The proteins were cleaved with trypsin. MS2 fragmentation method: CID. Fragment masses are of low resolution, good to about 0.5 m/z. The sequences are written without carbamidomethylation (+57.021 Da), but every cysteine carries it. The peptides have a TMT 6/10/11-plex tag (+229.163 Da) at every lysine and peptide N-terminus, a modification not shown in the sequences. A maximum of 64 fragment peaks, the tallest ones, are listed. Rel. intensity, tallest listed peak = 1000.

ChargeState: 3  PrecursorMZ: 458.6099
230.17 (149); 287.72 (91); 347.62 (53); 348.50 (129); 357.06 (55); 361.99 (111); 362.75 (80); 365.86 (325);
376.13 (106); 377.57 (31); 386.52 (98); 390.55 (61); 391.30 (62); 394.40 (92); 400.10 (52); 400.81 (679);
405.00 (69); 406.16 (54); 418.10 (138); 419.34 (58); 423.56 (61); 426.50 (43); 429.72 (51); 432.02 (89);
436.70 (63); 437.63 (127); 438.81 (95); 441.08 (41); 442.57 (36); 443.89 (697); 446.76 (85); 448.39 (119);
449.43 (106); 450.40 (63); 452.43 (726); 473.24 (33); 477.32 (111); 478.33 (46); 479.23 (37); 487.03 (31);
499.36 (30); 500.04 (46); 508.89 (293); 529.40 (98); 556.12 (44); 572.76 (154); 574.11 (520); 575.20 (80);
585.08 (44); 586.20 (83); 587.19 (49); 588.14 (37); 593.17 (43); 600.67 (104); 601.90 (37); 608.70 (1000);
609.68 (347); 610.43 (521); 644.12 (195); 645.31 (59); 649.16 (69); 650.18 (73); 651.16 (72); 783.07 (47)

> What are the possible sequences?
STPERPTK (confident, 98%)

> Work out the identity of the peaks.
precursor-H2O+++ (452.43), b5++ (400.81), y3+ (574.11), y4++ (365.86), b4+ (644.12), b2+ (418.10), y2+ (477.32), y1+ (376.13), y7++ (529.40), y3++ (287.72), y3+ 13C (575.20), b4+ 13C (645.31), b2-H2O+ (400.10), y2+ 13C (478.33)